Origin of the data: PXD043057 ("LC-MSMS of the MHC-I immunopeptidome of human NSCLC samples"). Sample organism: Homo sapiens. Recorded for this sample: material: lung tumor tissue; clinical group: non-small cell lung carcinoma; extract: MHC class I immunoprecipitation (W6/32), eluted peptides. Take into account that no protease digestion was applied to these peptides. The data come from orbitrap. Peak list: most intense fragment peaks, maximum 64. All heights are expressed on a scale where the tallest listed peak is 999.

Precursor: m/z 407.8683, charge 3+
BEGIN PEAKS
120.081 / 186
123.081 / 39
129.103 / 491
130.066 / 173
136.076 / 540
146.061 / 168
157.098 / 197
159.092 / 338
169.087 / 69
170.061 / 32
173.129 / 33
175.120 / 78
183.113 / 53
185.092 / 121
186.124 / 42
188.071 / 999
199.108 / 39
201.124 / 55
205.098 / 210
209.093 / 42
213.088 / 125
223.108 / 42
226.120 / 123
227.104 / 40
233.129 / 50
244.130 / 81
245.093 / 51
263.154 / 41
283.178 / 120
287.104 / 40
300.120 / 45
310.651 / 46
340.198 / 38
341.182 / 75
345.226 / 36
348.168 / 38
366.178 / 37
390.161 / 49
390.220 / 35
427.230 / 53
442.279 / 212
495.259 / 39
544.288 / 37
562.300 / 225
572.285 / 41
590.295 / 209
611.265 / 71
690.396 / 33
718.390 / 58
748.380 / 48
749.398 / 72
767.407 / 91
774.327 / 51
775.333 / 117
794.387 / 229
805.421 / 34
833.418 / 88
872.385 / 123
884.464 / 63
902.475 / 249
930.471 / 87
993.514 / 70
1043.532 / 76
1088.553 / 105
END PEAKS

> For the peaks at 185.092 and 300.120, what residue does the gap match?
The residue mass of aspartate (D) is 115.027, which matches the gap of 115.028.

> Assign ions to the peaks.
imm(Y) = 136.076 | a2 = 157.098 | imm(W) = 159.092 | b2 = 185.092 | y1 = 205.098 | KPG internal = 283.178 | b3 = 300.120 | PGKG internal = 340.198 | PDK internal = 341.182 | PGKGS internal = 427.230 | PDKPG internal = 495.259 | PGKGSY internal = 590.295 | b8-H2O = 749.398 | b8 = 767.407 | y7 = 794.387

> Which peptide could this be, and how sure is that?
1. SPDKPGKGSYW (99%)

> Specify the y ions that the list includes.
y1 and y7.

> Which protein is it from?
Hepatocyte nuclear factor 3-alpha (FOXA1, P55317), residues 234 to 244; it is shared, with other genes numbering 1.

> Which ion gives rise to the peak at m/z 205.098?
The identity of the m/z 205.098 peak is y1: the last residue (W), charge 1+.